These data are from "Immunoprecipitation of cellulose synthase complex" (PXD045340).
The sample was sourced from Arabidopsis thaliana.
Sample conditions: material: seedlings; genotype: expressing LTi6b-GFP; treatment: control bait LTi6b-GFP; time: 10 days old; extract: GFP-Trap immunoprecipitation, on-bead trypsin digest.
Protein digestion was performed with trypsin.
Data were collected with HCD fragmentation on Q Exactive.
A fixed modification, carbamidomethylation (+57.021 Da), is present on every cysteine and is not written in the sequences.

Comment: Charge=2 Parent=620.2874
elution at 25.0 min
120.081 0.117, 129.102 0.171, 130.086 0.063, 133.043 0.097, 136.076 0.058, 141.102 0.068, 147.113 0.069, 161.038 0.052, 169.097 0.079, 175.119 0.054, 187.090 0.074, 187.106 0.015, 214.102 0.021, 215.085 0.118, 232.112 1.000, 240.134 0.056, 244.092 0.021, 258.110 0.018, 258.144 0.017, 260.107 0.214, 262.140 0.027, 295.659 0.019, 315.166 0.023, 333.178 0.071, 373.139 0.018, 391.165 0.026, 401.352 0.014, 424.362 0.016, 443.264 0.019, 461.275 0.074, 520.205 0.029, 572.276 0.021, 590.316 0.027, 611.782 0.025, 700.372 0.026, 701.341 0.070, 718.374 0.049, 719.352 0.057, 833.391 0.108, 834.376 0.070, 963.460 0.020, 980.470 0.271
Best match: CVFDQEKADK [confident, 99%]
Elemental formula: C52H82N14O19S
Monoisotopic mass: 1238.5601 Da
Cleavages seen: 7 of 9
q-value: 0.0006
Cleavage: one end was not made by the enzyme
Residues the ladder does not order: C1-V2, F3-D4
Fragment assignments:
mz,ion
232.112,a2+
980.470,y8+
260.107,b2+
129.102,y1-H2O+
120.081,Imm-F
133.043,a1+
461.275,y4+
333.178,y3+
701.341,y6-NH3+
147.113,y1+
130.086,y1-NH3+
240.134,int(EK-H2O)
718.374,y6+
520.205,int(FDQE)
262.140,y2+
590.316,y5+
391.165,int(FDQ)
315.166,y3-H2O+
244.092,int(DQ)
443.264,y4-H2O+
295.659,y5++
373.139,int(DQE)
258.110,int(QE)
258.144,int(EK)